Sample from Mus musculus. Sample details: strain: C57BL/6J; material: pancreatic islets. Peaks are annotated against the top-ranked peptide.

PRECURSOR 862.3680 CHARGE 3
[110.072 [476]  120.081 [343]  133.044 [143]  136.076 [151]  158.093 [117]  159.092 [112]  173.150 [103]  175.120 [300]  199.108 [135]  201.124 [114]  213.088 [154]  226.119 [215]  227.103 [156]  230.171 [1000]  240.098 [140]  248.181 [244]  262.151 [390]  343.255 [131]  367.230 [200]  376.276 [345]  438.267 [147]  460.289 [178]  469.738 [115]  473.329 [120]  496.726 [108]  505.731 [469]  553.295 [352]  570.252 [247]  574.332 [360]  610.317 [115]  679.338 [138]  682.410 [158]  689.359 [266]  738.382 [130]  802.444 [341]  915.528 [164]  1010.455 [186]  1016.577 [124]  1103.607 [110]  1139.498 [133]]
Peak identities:
| m/z | ion |
|---|---|
| 110.072 | imm H |
| 120.081 | imm F |
| 158.093 | y1-NH3 |
| 175.120 | y1 |
| 230.171 | whole tag |
| 367.230 | b1 |
| 438.267 | b2 |
| 460.289 | y4 |
| 553.295 | b3 |
| 574.332 | y5 |
| 610.317 | b4 |
| 679.338 | b5-H3PO4 |
| 689.359 | y6 |
| 802.444 | y7 |
| 915.528 | y8 |
| 1016.577 | y9 |
| 1103.607 | y10 |
Sequence: [+229.1629]-HADGS[+79.9663]FS[+79.9663]DEM[+15.9949]STILDNLATR
Est. probability: 80%
Could also be: [+229.1629]-HADGS[+79.9663]FSDEM[+15.9949]S[+79.9663]TILDNLATR, 10%; [+229.1629]-HADGSFS[+79.9663]DEM[+15.9949]S[+79.9663]TILDNLATR, 5%
Too few site-determining ions to place the modification firmly.
Protein's organism: Mus musculus